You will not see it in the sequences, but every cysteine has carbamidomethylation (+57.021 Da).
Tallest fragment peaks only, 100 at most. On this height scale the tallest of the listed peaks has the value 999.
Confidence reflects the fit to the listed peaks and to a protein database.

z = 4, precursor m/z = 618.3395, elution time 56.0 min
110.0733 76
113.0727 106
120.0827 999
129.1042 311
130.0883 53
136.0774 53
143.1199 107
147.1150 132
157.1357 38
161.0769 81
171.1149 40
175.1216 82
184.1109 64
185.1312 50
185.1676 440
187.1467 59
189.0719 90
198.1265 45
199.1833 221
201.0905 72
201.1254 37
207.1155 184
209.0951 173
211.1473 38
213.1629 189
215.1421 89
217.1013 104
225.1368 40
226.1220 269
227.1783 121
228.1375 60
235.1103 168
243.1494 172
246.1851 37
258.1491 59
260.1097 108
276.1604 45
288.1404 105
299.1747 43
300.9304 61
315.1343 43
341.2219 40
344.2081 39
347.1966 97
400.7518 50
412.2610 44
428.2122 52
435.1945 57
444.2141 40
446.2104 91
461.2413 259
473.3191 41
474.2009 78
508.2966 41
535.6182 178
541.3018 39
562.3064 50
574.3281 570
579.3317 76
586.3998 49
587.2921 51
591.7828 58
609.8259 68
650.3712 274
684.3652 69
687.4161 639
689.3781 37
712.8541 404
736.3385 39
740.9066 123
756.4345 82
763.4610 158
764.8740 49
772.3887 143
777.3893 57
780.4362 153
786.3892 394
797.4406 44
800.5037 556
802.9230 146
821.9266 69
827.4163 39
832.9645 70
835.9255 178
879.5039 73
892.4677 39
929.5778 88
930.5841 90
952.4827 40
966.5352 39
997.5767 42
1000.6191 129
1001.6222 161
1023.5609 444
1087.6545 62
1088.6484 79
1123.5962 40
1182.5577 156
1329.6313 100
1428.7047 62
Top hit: NKPTFTPHIDTGDFVIIINAEK, high, 99%
PTMs: none; Molecular formula: C113H176N28O34; Calculated monoisotopic mass: 2469.2904 Da; Mass error: +15.6 ppm; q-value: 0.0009; Protein match: Large ribosomal subunit protein uL13 (rplM, A0A1D2KUI6); Taxon: Brochothrix thermosphacta; Observed mass: 2469.329 Da; Residues the ladder does not order: N1-K2, P3-T6, H8-D13
Fragment ions: imm F (120.0827), y6 (687.4161), y5 (574.3281), y7 (800.5037), b13^2+ (712.8541), b14^2+ (786.3892), y1-18 (129.1042), b2-17 (226.1220), y4 (461.2413), b15^2+ (835.9255), b2 (243.1494), y1 (147.1150), b2-18^2+ (113.0727), y3 (347.1966), imm H (110.0733), y2-18 (258.1491), b14-18^2+ (777.3893), y1-17 (130.0883), y15^3+ (562.3064), y7^2+ (400.7518), y2 (276.1604), int IINA (412.2610), int INA (299.1747), int NAE (315.1343), int FVII (473.3191), y4-17 (444.2141), b2-18 (225.1368), int IIN (341.2219), y6^2+ (344.2081), b15-17^2+ (827.4163), b16^2+ (892.4677), b6 (689.3781)
Probable second peptide in the scan: FSAELTLNLVK, charge 2, m/z 617.87; its peaks: b2 (235.1103), y2 (246.1851), b4 (435.1945), y5 (586.3998), y8 (929.5778), y9 (1000.6191), y10 (1087.6545)

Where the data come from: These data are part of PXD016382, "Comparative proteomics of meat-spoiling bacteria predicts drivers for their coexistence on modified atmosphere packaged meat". Sample conditions: material: bacterial cells; medium: meat simulation medium; time: exponential growth phase. Peptides were produced with trypsin as the protease. Data were collected with HCD fragmentation on Q Exactive HF-X.